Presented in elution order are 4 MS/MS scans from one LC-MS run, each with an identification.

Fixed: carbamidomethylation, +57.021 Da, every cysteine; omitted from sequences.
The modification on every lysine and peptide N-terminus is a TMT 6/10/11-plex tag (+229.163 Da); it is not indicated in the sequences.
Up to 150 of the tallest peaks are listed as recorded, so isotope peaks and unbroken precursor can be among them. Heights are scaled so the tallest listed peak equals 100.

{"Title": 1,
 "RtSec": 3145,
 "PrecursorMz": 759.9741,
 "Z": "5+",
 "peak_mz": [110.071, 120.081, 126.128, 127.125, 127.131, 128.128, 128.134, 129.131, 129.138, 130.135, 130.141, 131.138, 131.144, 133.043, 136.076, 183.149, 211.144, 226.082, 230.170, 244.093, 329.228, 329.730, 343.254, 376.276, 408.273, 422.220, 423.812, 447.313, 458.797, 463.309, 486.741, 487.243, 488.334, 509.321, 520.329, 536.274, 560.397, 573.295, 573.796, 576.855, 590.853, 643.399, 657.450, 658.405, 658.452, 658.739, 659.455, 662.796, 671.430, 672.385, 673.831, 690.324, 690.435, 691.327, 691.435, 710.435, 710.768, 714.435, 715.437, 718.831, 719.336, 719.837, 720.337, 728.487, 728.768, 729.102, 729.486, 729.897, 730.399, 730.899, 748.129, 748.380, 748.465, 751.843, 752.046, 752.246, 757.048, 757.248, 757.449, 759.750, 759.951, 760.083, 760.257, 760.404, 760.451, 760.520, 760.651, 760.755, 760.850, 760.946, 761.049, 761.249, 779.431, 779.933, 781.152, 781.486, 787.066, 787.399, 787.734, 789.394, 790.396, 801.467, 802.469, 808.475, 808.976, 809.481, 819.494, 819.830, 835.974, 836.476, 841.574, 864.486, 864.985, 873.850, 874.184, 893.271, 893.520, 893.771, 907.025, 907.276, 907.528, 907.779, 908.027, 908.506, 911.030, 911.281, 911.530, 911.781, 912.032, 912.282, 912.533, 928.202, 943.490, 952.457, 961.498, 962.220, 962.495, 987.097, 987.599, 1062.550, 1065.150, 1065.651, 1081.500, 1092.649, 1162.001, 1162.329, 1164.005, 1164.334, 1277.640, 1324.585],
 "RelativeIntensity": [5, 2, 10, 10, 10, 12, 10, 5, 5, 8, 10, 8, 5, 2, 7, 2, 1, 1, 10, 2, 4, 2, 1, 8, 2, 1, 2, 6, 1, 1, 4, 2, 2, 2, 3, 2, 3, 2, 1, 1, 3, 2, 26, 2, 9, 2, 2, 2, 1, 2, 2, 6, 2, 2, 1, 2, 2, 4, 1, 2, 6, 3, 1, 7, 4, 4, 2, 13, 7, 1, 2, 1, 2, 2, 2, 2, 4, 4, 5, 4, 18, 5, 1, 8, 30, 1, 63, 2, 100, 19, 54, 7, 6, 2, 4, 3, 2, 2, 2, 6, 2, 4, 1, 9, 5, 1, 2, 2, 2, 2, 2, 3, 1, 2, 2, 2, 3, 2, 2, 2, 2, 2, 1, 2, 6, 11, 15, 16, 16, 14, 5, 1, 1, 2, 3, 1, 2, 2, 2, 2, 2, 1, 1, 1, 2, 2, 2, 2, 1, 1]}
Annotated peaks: 110.071 imm H; 120.081 imm F; 126.128 tag reporter; 127.125 tag reporter; 127.131 tag reporter; 128.128 tag reporter; 128.134 tag reporter; 129.131 tag reporter; 129.138 tag reporter; 130.135 tag reporter; 130.141 tag reporter; 131.138 tag reporter; 131.144 tag reporter; 136.076 imm Y; 230.170 tag ion; 376.276 y1; 463.309 y2; 520.329 y3; 690.324 b5; 690.435 y5; 691.327 b5 13C; 691.435 y5 13C; 787.066 y20^3+; 787.399 y20^3+ 13C; 787.734 y20^3+ 13C2; 789.394 b6; 790.396 b6 13C; 908.506 y7; 952.457 b7; 1081.500 b8; 1324.585 b10
Sequence: SGNSDVYENEIPGGQYTNLHFQAHSMGLGSK
Confidence: strong
Monoisotopic mass: 3794.8364 Da
Explained intensity: 19%
Observed mass: 3794.834 Da

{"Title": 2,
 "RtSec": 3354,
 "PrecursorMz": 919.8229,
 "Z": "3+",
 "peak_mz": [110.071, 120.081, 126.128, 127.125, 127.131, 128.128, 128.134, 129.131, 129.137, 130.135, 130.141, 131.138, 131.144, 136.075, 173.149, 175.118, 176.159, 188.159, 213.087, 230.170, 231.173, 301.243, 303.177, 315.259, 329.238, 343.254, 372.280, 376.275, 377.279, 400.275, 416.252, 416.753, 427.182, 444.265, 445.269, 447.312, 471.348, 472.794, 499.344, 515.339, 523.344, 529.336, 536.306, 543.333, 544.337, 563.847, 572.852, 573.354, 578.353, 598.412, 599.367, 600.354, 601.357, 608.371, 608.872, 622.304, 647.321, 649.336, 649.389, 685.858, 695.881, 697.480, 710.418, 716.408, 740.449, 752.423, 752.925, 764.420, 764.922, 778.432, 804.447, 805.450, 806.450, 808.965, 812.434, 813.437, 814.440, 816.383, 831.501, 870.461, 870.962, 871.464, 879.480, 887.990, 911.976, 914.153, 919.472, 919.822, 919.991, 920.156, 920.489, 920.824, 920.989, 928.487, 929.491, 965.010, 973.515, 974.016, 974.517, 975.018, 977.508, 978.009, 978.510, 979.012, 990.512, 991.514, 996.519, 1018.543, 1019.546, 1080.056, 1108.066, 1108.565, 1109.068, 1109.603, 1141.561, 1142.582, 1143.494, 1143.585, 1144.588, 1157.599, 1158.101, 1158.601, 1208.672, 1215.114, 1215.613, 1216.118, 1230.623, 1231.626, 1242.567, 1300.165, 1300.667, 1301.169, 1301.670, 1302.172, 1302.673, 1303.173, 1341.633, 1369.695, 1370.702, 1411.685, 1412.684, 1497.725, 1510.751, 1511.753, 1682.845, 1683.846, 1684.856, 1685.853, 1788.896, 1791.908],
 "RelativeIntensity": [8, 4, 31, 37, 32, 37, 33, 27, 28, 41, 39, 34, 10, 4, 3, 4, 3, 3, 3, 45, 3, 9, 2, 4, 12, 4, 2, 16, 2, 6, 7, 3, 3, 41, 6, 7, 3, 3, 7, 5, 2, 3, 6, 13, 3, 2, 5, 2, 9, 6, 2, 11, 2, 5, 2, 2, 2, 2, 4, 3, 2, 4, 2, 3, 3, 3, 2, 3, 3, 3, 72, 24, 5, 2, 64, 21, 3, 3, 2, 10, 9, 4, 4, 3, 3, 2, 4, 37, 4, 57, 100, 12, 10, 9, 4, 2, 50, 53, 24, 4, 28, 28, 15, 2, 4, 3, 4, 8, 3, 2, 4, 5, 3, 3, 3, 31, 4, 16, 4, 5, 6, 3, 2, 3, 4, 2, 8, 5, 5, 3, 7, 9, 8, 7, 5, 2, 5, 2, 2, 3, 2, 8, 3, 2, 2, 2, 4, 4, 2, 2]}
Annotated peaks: 126.128 tag reporter; 127.125 tag reporter; 127.131 tag reporter; 128.128 tag reporter; 128.134 tag reporter; 129.131 tag reporter; 129.137 tag reporter; 130.135 tag reporter; 130.141 tag reporter; 131.138 tag reporter; 131.144 tag reporter; 136.075 imm Y; 213.087 int(PD); 230.170 tag ion; 231.173 tag ion 13C; 301.243 a1; 329.238 b1; 376.275 y1; 377.279 y1 13C; 427.182 int(PDVD); 444.265 b2; 445.269 b2 13C; 447.312 y2; 515.339 a3; 543.333 b3; 544.337 b3 13C; 578.353 y3; 600.354 b4; 601.357 b4 13C; 716.408 int(PSLVYR); 764.420 b12^2+; 764.922 b12^2+ 13C; 804.447 y5; 805.450 y5 13C; 806.450 y5 13C2; 812.434 b6; 813.437 b6 13C; 814.440 b6 13C2; 870.461 b14^2+; 870.962 b14^2+ 13C; 871.464 b14^2+ 13C2; 914.153 p-NH3^3+; 919.822 p^3+; 920.156 p^3+ 13C; 920.489 p^3+ 13C2; 920.824 p^3+ 13C3; 965.010 y15-NH3^2+; 973.515 y15^2+; 974.016 y15^2+ 13C; 974.517 y15^2+ 13C2; 975.018 y15^2+ 13C3; 977.508 b16^2+; 978.009 b16^2+ 13C; 978.510 b16^2+ 13C2; 979.012 b16^2+ 13C3; 996.519 b8; 1018.543 y7; 1019.546 y7 13C; 1108.066 y18^2+; 1108.565 y18^2+ 13C; 1109.068 y18^2+ 13C2; 1109.603 b9; 1157.599 y19^2+; 1158.101 y19^2+ 13C; 1158.601 y19^2+ 13C2; 1208.672 b10; 1215.114 y20^2+; 1215.613 y20^2+ 13C; 1216.118 y20^2+ 13C2; 1230.623 y9; 1231.626 y9 13C; 1369.695 y10-NH3; 1370.702 y10-NH3 13C
Sequence: VDVGPDPSLVYRPDVDPEMAK
Confidence: very strong
Monoisotopic mass: 2756.4461 Da
Explained intensity: 79%
Species: Mus musculus
Observed mass: 2756.447 Da
Probable second peptide in the scan: IGVVVGNCYGFVGNR/2 at m/z 920.49, with 175.118 y1; 400.275 b2; 499.344 b3; 598.412 b4; 649.336 y6; 697.480 b5; 1143.494 y10; 1242.567 y11; 1341.633 y12; 1497.725 y14

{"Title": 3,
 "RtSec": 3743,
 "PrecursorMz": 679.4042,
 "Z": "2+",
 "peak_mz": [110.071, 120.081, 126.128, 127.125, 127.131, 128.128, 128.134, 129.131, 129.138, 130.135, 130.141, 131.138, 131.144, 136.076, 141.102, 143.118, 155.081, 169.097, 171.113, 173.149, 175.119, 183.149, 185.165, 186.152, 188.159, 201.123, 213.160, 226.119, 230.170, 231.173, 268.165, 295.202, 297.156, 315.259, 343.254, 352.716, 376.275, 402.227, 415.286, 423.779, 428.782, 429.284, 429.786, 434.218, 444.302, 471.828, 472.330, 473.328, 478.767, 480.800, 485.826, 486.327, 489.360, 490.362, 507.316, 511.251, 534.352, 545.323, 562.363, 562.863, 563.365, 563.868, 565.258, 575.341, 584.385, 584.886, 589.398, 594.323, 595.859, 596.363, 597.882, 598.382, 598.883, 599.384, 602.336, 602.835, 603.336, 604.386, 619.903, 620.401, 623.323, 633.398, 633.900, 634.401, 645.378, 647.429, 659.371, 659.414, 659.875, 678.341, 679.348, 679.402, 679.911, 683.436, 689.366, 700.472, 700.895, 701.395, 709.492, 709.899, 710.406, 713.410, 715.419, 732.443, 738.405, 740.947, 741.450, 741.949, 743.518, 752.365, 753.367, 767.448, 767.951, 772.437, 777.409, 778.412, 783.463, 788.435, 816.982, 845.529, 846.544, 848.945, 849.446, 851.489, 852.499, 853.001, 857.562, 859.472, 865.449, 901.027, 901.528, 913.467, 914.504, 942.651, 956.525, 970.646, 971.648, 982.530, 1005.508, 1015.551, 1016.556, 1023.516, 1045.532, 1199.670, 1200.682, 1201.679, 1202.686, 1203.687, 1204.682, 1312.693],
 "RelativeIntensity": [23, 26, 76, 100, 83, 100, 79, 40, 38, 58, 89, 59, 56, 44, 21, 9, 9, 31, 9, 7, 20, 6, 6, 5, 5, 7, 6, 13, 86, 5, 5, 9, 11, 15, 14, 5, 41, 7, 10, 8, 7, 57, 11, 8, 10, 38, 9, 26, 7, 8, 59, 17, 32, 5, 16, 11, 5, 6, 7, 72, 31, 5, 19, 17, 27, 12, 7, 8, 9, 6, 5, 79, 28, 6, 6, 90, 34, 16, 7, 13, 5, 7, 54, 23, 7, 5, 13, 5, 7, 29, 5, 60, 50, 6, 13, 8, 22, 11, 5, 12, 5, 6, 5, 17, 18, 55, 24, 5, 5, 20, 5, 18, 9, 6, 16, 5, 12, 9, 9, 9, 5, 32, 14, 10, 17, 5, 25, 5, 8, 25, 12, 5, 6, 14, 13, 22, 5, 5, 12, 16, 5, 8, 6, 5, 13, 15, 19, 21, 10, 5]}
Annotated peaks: 126.128 tag reporter; 127.125 tag reporter; 127.131 tag reporter; 128.128 tag reporter; 128.134 tag reporter; 129.131 tag reporter; 129.138 tag reporter; 130.135 tag reporter; 130.141 tag reporter; 131.138 tag reporter; 131.144 tag reporter; 136.076 imm Y; 230.170 tag ion; 231.173 tag ion 13C; 315.259 a1; 343.254 b1; 376.275 y1; 444.302 b2; 507.316 y2; 575.341 b3; 620.401 y3; 679.402 p^2+; 710.406 a4; 738.405 b4; 783.463 y4; 851.489 b5; 914.504 y5; 982.530 b6; 1015.551 y6; 1016.556 y6 13C
Sequence: ITMYLMK
Confidence: strong
Monoisotopic mass: 1356.7915 Da
Explained intensity: 39%
Species: Mus musculus
Observed mass: 1356.794 Da

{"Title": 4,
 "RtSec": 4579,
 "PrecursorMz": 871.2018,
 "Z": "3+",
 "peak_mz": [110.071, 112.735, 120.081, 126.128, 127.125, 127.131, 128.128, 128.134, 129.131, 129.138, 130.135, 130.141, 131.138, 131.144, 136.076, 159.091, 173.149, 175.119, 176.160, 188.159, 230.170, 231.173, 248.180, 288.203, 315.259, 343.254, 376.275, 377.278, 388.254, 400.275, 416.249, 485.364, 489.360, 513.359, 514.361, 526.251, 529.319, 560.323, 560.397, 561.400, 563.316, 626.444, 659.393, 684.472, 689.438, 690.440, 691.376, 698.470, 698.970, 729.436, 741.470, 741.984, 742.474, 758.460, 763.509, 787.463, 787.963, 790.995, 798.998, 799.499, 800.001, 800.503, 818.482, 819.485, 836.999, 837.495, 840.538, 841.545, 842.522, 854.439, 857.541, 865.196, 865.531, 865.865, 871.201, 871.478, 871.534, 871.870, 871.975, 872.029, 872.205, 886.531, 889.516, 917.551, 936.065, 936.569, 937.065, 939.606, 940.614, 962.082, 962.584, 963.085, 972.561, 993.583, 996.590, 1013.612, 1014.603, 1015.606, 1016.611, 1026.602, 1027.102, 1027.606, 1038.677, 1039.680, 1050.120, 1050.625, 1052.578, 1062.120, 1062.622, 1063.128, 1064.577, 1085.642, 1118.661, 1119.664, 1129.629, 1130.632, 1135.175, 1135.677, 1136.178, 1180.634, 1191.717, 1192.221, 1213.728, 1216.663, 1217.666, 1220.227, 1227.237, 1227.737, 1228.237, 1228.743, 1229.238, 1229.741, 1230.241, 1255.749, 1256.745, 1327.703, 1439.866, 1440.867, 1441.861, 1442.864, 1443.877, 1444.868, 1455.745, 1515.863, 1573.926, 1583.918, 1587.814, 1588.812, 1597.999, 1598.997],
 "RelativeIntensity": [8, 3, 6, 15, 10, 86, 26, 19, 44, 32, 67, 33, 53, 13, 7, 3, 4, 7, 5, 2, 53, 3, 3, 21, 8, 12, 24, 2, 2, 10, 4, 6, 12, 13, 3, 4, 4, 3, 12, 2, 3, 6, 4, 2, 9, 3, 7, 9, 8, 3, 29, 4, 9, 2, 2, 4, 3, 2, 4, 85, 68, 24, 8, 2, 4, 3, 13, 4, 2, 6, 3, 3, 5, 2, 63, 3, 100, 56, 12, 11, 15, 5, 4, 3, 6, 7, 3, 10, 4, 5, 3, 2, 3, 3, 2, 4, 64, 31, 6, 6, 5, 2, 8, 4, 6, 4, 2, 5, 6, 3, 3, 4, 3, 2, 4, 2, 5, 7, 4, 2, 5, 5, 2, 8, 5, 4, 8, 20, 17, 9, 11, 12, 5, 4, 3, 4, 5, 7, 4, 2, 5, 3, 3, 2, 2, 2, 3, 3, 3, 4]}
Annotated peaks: 126.128 tag reporter; 127.125 tag reporter; 127.131 tag reporter; 128.128 tag reporter; 128.134 tag reporter; 129.131 tag reporter; 129.138 tag reporter; 130.135 tag reporter; 130.141 tag reporter; 131.138 tag reporter; 131.144 tag reporter; 230.170 tag ion; 231.173 tag ion 13C; 315.259 a1; 343.254 b1; 376.275 y1; 377.278 y1 13C; 400.275 b2; 485.364 a3; 489.360 y2; 513.359 b3; 514.361 b3 13C; 526.251 int(PVEEA); 560.323 int(KSD); 560.397 y3; 561.400 y3 13C; 626.444 b4; 659.393 int(VKSD); 689.438 y4; 690.440 y4 13C; 698.470 b9^2+; 698.970 b9^2+ 13C; 741.470 b5; 741.984 b10^2+; 742.474 b5 13C; 787.463 y10^2+; 787.963 y10^2+ 13C; 799.499 b11^2+; 800.001 b11^2+ 13C; 800.503 b11^2+ 13C2; 818.482 y5; 819.485 y5 13C; 836.999 y11^2+; 837.495 y11^2+ 13C; 840.538 b6; 841.545 b6 13C; 865.196 p-H2O^3+; 865.531 p-H2O^3+ 13C; 865.865 p-H2O^3+ 13C2; 871.201 p^3+; 871.534 p^3+ 13C; 871.870 p^3+ 13C2; 872.205 p^3+ 13C3; 886.531 y12^2+; 917.551 y6; 936.065 y13^2+; 936.569 y13^2+ 13C; 937.065 y13^2+ 13C2; 939.606 b7; 940.614 b7 13C; 962.082 b14^2+; 962.584 b14^2+ 13C; 963.085 b14^2+ 13C2; 993.583 y14^2+; 996.590 y7-H2O; 1014.603 y7; 1015.606 y7 13C; 1016.611 y7 13C2; 1026.602 b15^2+; 1027.102 b15^2+ 13C; 1027.606 b15^2+ 13C2; 1038.677 b8; 1039.680 b8 13C; 1050.120 y15^2+; 1050.625 y15^2+ 13C; 1062.120 b16^2+; 1062.622 b16^2+ 13C; 1063.128 b16^2+ 13C2; 1118.661 b17^2+; 1129.629 y8; 1130.632 y8 13C; 1135.175 y17^2+; 1135.677 y17^2+ 13C; 1136.178 y17^2+ 13C2; 1216.663 y9; 1217.666 y9 13C; 1573.926 y10; 1597.999 b11; 1598.997 b11 13C
Sequence: LGILDVVVKSDPVEEAIK
Confidence: very strong
Monoisotopic mass: 2610.5816 Da
Explained intensity: 81%
Species: Mus musculus
Observed mass: 2610.584 Da

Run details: Species of origin: Mus musculus. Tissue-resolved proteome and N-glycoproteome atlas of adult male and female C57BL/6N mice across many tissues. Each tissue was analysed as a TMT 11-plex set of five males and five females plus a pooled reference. Recorded for this sample: strain: C57BL/6N; sex: male and female mixed in TMT set. The protease used was trypsin. MS instrument: Orbitrap Exploris 240 | fragmentation: HCD.